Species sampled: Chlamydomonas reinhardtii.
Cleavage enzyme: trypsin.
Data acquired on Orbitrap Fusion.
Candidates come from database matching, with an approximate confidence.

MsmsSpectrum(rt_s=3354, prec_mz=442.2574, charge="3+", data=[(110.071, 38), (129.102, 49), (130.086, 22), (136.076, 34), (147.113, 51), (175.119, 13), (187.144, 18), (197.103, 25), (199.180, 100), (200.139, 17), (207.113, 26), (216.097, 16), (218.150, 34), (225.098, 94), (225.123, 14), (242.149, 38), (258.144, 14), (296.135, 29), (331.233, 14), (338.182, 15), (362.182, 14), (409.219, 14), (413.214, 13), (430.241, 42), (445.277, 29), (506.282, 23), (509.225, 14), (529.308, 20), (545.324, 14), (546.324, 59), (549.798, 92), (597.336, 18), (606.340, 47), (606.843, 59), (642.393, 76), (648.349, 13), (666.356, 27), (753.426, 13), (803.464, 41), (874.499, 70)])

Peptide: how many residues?
The peptide is 13 residues long.

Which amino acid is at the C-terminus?
Lysine (K).

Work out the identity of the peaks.
147.11 (y(1)), 218.15 (y(2)), 331.23 (y(3)), 445.28 (y(4)), 546.32 (y(5)), 803.46 (y(8)), 874.50 (y(9)), 506.28 (y(10) 2+), 549.80 (y(11) 2+), 606.34 (y(12) 2+), 666.36 (b(7)), 129.10 (y(1)-H2O), 130.09 (y(1)-NH3), 200.14 (y(2)-H2O), 597.34 (y(12)-H2O 2+), 648.35 (b(7)-H2O), 199.18 (a(2)), 197.10 (int SH-CO), 216.10 (int TN), 225.10 (int SH), 258.14 (int GSL), 296.14 (int SHA), 338.18 (int ISH), 409.22 (int ISHA), 110.07 (imm. H), 606.84 (y(12) 2+ isotope)

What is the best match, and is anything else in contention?
LISHAGSLTNLAK
Confidence: 0.99
Other candidates: none

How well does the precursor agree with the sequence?
Theoretical m/z 442.2576; mass error -0.5 ppm.

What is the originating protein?
Nucleolar protein 56 (CHLRE_12g525200v5, A0A2K3D4E7), residues 310 to 322.

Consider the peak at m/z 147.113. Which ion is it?
For m/z 147.113, the assignment is y(1): the last residue (K), charge 1+.

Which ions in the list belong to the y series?
y1, y2, y3, y4, y5, y8, y9, y10, y11 and y12.